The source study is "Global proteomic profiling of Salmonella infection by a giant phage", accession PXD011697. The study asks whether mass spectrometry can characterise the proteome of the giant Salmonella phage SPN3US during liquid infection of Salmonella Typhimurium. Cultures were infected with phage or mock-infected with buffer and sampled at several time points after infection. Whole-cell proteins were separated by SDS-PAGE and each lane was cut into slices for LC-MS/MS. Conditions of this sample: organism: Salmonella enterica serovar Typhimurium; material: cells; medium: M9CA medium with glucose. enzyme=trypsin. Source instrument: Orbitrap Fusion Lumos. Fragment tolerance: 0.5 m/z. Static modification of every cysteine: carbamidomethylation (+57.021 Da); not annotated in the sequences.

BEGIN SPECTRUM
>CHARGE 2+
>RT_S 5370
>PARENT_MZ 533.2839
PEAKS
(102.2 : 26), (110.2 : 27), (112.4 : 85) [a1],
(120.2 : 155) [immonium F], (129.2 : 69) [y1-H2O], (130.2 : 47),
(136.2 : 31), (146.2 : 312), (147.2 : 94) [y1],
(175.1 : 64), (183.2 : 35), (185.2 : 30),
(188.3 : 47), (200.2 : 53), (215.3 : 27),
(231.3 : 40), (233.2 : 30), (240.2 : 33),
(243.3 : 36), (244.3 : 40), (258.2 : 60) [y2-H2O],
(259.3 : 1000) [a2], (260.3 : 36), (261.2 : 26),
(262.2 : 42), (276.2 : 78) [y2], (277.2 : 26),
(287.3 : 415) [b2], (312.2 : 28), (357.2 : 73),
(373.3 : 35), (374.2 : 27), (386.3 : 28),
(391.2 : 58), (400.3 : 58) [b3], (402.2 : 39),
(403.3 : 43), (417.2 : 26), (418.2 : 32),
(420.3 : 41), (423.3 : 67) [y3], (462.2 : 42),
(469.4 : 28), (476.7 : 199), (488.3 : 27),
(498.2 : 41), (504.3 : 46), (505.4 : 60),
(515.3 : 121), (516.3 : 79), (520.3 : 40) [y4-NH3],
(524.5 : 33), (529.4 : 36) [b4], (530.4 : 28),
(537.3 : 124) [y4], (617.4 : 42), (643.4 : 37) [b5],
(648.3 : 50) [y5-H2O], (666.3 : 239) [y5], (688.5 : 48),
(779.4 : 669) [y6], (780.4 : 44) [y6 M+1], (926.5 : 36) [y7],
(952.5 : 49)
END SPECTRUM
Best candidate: [+26.0157]-LFIENFEK
Match confidence: 70%